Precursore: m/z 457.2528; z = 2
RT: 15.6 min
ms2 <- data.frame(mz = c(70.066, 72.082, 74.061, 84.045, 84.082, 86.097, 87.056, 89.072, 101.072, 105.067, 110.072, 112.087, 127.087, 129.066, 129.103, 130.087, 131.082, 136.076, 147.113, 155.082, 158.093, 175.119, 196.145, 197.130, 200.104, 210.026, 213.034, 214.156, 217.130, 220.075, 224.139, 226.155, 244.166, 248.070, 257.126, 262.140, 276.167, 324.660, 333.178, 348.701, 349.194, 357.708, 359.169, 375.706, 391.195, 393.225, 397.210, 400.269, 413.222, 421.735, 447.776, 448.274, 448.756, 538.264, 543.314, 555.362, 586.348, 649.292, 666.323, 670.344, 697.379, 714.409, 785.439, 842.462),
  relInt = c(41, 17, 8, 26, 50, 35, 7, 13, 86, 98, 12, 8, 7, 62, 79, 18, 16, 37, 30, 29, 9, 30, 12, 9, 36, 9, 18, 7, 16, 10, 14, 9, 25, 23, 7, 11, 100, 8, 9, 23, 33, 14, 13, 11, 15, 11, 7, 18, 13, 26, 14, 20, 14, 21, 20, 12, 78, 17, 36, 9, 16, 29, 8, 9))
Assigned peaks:
y1 147.113
y2 244.166
y3 400.269
y4 586.348
y5 714.409
y5^2 357.708
y6 785.439
y6^2 393.225
y7 842.462
y7^2 421.735
b2 129.066
b3 200.104
b6 670.344
y1-H2O 129.103
y1-NH3 130.087
y2-H2O 226.155
y5-NH3 697.379
y5-NH3^2 349.194
y7-NH3^2 413.222
a2 101.072
internal GAQ 257.126
immonium P 70.066
immonium Q-NH3 84.045
immonium K-NH3 84.082
immonium R-NH3 112.087
Possible identities:
  AGAQWRPK (confidence 99%)
PTMs: none | Error: -2.1 ppm | Intensity explained: 48% | Precursor neutral mass: 912.491 Da | Order taken from the database: none

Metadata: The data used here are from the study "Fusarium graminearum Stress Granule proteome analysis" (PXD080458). Sample source (organism): Fusarium graminearum. Peptides were produced with trypsin as the protease. Source instrument: Q Exactive.